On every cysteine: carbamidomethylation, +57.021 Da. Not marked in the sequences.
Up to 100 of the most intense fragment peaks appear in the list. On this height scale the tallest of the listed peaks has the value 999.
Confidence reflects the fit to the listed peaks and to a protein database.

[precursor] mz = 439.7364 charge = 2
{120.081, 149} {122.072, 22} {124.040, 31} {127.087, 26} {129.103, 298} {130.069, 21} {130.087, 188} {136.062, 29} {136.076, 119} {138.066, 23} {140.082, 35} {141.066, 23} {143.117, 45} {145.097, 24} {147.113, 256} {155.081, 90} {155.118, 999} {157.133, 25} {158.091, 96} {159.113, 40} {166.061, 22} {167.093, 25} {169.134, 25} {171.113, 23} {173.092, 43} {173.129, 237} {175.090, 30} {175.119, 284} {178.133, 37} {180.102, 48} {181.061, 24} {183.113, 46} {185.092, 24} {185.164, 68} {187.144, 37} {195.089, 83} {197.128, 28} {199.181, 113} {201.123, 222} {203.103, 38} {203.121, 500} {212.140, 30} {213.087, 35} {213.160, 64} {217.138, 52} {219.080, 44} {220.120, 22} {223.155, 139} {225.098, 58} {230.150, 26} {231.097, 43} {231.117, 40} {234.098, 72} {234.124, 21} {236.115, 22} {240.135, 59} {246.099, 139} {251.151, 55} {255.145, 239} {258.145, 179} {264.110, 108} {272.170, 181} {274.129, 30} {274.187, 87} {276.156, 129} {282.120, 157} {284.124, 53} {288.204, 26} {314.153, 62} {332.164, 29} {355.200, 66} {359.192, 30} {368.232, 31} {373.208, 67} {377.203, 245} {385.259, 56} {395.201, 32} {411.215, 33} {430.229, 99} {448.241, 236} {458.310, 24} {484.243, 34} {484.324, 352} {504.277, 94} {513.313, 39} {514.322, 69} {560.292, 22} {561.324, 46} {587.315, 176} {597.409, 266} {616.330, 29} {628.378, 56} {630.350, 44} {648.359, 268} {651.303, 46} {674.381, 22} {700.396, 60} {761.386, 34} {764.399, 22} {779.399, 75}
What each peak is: 147.11: y1 +K | 276.16: y2 +E | 377.20: y3 +T | 448.24: y4 +A | 561.32: y5 +I | 648.36: y6 +S | 779.40: y7 +M | 231.12: b2 +VM | 129.10: y1-18 | 130.09: y1-17 | 258.15: y2-18 | 359.19: y3-18 | 430.23: y4-18 | 630.35: y6-18 | 761.39: y7-18 | 203.12: a2 | 314.15: internal MSI-18 | 332.16: internal MSI | 373.21: internal SIAT
Match: VMSIATEK
Chance of being right: 0.99
Modifications: none | Calculated monoisotopic mass: 877.4579 Da | Mass error: +0.4 ppm | Intensity explained: 30% | Protein match: DNA 3'-5' helicase (PMI2477, B4EWU4) | Organism: Proteus mirabilis | Neutral mass: 877.458 Da
Likely also present: GSHIVIPR (2+, m/z 439.76): 175.12: y1 | 272.17: y2 | 282.12: b3 | 385.26: y3 | 395.20: b4 | 484.32: y4 | 597.41: y5

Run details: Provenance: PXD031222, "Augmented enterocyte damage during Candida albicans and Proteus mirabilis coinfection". Organisms in this study: Candida albicans and Proteus mirabilis HI4320. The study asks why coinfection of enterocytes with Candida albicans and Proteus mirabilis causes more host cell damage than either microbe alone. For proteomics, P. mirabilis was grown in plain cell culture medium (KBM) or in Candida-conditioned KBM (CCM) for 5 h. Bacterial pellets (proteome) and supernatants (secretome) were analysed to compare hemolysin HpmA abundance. Sample details: strain: HI4320; medium: KBM cell culture medium; treatment: none (unconditioned medium); time: 5 h. The digesting enzyme was trypsin. Instrument used: Q Exactive HF.